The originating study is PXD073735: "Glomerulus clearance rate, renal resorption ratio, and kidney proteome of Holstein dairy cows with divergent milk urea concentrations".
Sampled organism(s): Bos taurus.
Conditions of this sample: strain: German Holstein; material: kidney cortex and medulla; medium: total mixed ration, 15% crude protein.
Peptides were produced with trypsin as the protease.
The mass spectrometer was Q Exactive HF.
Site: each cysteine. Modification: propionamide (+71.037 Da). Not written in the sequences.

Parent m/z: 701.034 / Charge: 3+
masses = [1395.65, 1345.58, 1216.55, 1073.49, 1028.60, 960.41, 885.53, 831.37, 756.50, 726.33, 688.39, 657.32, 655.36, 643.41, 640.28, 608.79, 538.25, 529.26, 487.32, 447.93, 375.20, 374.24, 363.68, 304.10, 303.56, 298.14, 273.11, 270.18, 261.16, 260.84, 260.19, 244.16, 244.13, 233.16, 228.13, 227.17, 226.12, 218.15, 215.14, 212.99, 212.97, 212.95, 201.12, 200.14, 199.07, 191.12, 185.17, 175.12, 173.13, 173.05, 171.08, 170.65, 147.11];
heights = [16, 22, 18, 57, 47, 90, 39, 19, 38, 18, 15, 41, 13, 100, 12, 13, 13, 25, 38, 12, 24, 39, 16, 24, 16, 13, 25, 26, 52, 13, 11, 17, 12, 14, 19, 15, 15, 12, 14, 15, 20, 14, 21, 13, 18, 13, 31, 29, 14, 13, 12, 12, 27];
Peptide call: KGDEVQCEIE(me)ELGVIINK
Probability correct: 90%
Modifications: methylation on E10
Molecular formula: C90H153N23O32S
Theoretical neutral mass: 2100.0773 Da
Bonds covered: 12 of 17
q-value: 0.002
Order not fixed by the main ion series: K1-V5, G13-V14
Matched peaks:
147.11  y1+
261.16  y2+
374.24  y3+
487.32  y4+
244.16  y4++
643.41  y6+
756.50  y7+
885.53  y8+
1028.60  y9+
529.26  b5+
657.32  b6+
831.37  b7+
960.41  b8+
1073.49  b9+
1216.55  b10+
608.79  b10++
1345.58  b11+
244.13  y2-NH3+
173.05  int. GD
200.14  int. VQ-CO
227.17  int. II
228.13  int. VQ
270.18  int. LGV
273.11  int. E(me)E
304.10  int. CE